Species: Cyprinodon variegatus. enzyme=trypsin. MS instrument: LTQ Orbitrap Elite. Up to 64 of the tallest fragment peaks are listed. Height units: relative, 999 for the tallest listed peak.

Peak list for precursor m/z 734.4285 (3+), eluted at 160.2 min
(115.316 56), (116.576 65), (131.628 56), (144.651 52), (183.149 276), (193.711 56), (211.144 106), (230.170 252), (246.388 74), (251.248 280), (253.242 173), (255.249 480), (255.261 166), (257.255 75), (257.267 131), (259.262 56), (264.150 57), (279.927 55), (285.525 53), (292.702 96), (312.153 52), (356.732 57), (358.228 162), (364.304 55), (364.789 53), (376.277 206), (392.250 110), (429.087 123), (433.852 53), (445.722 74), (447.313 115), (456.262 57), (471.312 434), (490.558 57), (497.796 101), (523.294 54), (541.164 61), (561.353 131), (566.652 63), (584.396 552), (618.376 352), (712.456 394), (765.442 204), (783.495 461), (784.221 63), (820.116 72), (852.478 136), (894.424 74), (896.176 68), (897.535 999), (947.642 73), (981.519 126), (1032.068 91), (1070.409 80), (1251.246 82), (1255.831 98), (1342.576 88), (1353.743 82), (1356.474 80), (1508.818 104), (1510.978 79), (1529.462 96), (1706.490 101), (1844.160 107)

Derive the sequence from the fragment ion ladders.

A precursor at m/z 734.4285 with charge 3+ means a neutral mass of 2200.264 Da.

The y series is read from the C-terminus and starts from water plus a proton (19.018):
y1 376.277: +357.259 = K(+229.16)
y2 447.313: +71.036 = A
y3 561.353: +114.040 = N
y4 618.376: +57.023 = G
y5 765.442: +147.066 = F
y6 852.478: +87.036 = S
y7 981.519: +129.041 = E
From the end of the y ladder to the whole peptide (MH+): 1219.75 = a gap of unknown composition

b series | from N-terminus | start H+ (1.007):
b1 358.228: +357.221 = Q with the terminal +229.16
b2 471.312: +113.084 = L/I
b3 584.396: +113.084 = L/I
b4 712.456: +128.060 = Q
b5 783.495: +71.039 = A
b6 897.535: +114.040 = N

b 897.535 plus y 981.519 differs from the neutral mass plus two protons by 323.22 = a gap of unknown composition

From these steps alone: [TMT6plex]-QLLQAN{323.22}ESFGNAK[TMT6plex]. I and L are not distinguished.

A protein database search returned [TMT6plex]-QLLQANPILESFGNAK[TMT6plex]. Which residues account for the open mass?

323.22 = PIL (calculated 323.221)
Peptide mass: 2200.262 Da (calculated).

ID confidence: 0.99
What each peak is: 376.277 y1, 447.313 y2, 561.353 y3, 618.376 y4, 765.442 y5, 852.478 y6, 981.519 y7, 358.228 b1, 471.312 b2, 584.396 b3, 712.456 b4, 783.495 b5, 897.535 b6, 183.149 PI-CO internal, 211.144 PI internal, 230.170 intact tag